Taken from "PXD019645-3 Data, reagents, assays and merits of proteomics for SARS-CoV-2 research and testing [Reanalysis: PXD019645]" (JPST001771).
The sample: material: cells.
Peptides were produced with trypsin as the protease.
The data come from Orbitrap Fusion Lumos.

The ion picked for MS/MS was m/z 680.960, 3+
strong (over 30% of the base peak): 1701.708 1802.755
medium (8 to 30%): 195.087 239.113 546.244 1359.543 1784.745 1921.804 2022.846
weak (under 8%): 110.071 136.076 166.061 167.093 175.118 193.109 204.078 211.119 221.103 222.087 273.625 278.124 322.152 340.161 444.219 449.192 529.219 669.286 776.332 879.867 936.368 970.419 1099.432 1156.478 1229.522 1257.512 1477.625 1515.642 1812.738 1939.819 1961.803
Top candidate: THTGERPYYC[Carbamidomethyl]TEPGC[Carbamidomethyl]GR (prob. 99%)
Modifications: carbamidomethylation on C10 and carbamidomethylation on C15
Calculated mass: 2039.8578 Da
Share of listed intensity explained: 82%
Bond coverage: 11 of 16
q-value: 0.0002
Residues whose order the peaks leave open: G4-E5, P7-Y8, T11-E12, G14-G16
Fragment annotation:
110.071,imm(H)
136.076,imm(Y)
175.118,y(1)+
211.119,a(2)+
221.103,b(2)-H2O+
239.113,b(2)+
273.625,y(5)++
322.152,b(3)-H2O+
340.161,b(3)+
444.219,internal TGER
449.192,y(4)+
529.219,y(5)-NH3+
546.244,y(5)+
776.332,y(7)+
936.368,y(8)+
970.419,y(16)++
1099.432,y(9)+
1359.543,y(11)+
1477.625,b(12)-H2O+
1515.642,y(12)+
1701.708,y(14)+
1784.745,y(15)-H2O+
1802.755,y(15)+
1921.804,y(16)-H2O+
1939.819,y(16)+